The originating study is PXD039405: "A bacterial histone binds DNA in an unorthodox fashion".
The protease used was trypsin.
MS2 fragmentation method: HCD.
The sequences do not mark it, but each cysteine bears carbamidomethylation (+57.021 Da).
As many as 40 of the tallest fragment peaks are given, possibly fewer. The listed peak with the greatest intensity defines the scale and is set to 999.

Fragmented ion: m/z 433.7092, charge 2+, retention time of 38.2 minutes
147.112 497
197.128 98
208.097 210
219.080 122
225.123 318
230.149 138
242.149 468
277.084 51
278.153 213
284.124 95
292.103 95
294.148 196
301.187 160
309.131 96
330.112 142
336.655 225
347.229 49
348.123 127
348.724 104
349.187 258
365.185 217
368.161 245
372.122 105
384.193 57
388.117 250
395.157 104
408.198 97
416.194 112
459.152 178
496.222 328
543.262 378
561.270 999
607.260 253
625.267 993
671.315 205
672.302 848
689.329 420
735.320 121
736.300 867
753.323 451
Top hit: LQEMAM[Oxidation]K (0.55) / LQEM[Oxidation]AMK (0.40)
Assignments for the first candidate: {"147.112": "y1", "219.080": "int AM[Oxidation]", "225.123": "b2-NH3", "230.149": "y2-CH4SO", "242.149": "b2", "294.148": "y2", "301.187": "y3-CH4SO", "365.185": "y3", "368.161": "y6-H2O(2+)", "496.222": "y4", "561.270": "y5-CH4SO", "607.260": "y5-H2O", "625.267": "y5", "689.329": "y6-CH4SO", "735.320": "y6-H2O", "736.300": "y6-NH3", "753.323": "y6"}